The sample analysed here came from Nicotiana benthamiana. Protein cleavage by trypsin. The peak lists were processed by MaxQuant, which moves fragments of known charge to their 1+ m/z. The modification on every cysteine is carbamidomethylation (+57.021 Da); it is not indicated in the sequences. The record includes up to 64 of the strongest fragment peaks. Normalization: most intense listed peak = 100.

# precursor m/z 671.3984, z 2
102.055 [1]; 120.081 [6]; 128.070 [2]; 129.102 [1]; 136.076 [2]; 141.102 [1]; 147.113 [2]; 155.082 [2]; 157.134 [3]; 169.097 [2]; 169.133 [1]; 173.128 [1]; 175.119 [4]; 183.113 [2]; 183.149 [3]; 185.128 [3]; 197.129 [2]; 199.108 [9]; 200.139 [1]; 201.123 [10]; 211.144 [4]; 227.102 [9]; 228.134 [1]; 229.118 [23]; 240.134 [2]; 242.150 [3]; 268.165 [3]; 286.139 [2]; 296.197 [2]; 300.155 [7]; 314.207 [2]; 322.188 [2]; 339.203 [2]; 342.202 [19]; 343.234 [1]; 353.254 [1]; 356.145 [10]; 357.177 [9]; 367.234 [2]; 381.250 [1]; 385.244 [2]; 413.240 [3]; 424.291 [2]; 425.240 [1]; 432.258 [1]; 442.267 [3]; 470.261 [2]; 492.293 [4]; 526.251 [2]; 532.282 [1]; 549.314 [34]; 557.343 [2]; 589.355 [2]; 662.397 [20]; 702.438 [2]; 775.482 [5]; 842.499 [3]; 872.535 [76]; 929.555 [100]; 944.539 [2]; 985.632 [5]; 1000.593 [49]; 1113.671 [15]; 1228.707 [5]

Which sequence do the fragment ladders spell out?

The neutral mass calculated from the precursor m/z 671.3984 and charge 2+ is 1340.782 Da.

Here is the y series, read from the C-terminus and starting from water plus a proton (19.018):
y1 175.119: +156.101 = R
y2 322.188: +147.069 = F
y4 492.293: +170.105 = possibly A + V, or G + L/I (order not shown)
y5 549.314: +57.021 = G
y6 662.397: +113.083 = L/I
y7 775.482: +113.085 = L/I
y8 872.535: +97.053 = P
y9 929.555: +57.020 = G
y10 1000.593: +71.038 = A
y11 1113.671: +113.078 = L/I
y12 1228.707: +115.036 = D
What remains between the final y ion and the whole peptide (MH+)? 113.08 = L/I

b ladder, read from the N-terminal end, beginning with a proton (1.007):
b2 229.118: +228.111 = possibly D + L/I, or E + V, or M + P (order not shown)
b3 342.202: +113.084 = L/I
b4 413.240: +71.038 = A
b5 470.261: +57.021 = G

Combined: LDLAGPLLG<170.105>FR. These steps give only the mass of each gap. I and L are not distinguished.

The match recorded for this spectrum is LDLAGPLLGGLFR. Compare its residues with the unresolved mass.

- GL: calculated 170.106, observed 170.105
Its calculated mass is 1340.782 Da, and the precursor gives 1340.782.

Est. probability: 0.99
Interpreted peaks:
929.555: y(9)
872.535: y(8)
1000.593: y(10)
549.314: y(5)
229.118: b(2)
662.397: y(6)
342.202: b(3)
1113.671: y(11)
201.123: a(2)
357.177: internal DLAG
300.155: internal DLA
120.081: imm(F)
1228.707: y(12)
775.482: y(7)
175.119: y(1)
492.293: y(4)
211.144: internal PL
185.128: internal LA
157.134: internal LA-CO
413.240: b(4)
442.267: a(5)
183.149: internal PL-CO
268.165: internal GPL
242.150: internal LAG
155.082: internal GP
314.207: a(3)
322.188: y(2)
385.244: a(4)
470.261: b(5)
557.343: y(11)^2
339.203: internal LAGP
228.134: internal LGG
381.250: internal GPLL